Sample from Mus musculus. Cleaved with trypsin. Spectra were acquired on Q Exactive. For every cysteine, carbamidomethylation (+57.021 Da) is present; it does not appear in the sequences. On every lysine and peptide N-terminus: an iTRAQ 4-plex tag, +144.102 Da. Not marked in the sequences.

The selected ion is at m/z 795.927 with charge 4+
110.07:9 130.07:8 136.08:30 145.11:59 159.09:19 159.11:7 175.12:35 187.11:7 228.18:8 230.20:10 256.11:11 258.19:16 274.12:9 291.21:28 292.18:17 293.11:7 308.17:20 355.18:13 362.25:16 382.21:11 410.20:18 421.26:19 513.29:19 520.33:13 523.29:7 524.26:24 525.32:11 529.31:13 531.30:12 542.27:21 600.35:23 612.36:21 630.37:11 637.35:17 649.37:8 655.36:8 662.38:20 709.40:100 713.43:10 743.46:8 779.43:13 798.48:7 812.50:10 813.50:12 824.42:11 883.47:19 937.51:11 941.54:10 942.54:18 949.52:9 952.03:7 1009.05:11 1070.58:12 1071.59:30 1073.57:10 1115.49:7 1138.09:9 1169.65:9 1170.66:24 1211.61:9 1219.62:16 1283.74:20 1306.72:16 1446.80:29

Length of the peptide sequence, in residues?
Number of residues: 24.

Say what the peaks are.
175.12 = y1, 600.35 = y6, 662.38 = y12^2, 798.48 = y13^2, 952.03 = y15^2, 1009.05 = y16^2, 1073.57 = y17^2, 1138.09 = y18^2, 1219.62 = y19^2, 258.19 = b1, 531.30 = b3, 630.37 = b4, 743.46 = b5, 1306.72 = y12-NH3, 513.29 = b3-H2O, 612.36 = b4-H2O, 230.20 = a1, 136.08 = immonium Y, 159.09 = immonium W, 145.11 = intact tag

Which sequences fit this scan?
- IWSVIYEENCFKPQTIQRPLASGR (secure, 99%)

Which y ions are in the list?
y1, y6, y12, y13, y15, y16, y17, y18 and y19.